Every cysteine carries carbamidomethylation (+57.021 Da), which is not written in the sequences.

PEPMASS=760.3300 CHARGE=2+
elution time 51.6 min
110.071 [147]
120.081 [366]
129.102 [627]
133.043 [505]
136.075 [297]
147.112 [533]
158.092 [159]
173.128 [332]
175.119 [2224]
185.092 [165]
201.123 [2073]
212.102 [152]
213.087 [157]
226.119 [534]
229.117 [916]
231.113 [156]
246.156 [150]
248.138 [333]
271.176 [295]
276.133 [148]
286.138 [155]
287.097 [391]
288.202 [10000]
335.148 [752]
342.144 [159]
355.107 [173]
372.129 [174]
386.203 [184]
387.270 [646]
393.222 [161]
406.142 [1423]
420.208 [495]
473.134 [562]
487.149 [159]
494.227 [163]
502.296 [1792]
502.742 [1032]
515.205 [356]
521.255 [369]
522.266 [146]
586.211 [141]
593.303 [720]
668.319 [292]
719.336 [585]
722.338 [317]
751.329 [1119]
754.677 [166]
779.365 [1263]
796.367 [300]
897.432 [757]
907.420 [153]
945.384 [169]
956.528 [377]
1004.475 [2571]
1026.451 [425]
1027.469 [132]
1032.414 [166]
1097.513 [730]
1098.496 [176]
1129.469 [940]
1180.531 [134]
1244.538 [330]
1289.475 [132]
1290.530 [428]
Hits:
1. DIGN[Deamidated]DPQGEAEFAR	55%
2. DIGNDPQGEAEFAR as its M+1 isotope	30%
The extra dalton could be deamidation or an isotope peak.
Protein match: Alpha-actinin-1 (ACTN1, P12814); Residues: 781-794; Measured neutral mass: 1518.645 Da
Ions assigned, taking the likeliest candidate: 120.081 -> immonium F | 158.092 -> y1-NH3 | 175.119 -> y1 | 201.123 -> a2 | 229.117 -> b2 | 246.156 -> y2 | 286.138 -> b3 | 393.222 -> y3 | 494.227 -> y9-NH3++ | 502.742 -> y9++ | 522.266 -> y4 | 593.303 -> y5 | 722.338 -> y6 | 751.329 -> parent-H2O++ | 779.365 -> y7 | 907.420 -> y8 | 1004.475 -> y9

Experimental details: Source organism: Homo sapiens. Sample details: material: cultured cells; medium: RPMI 1640 with 10% fetal calf serum. Fragment ions were generated by HCD.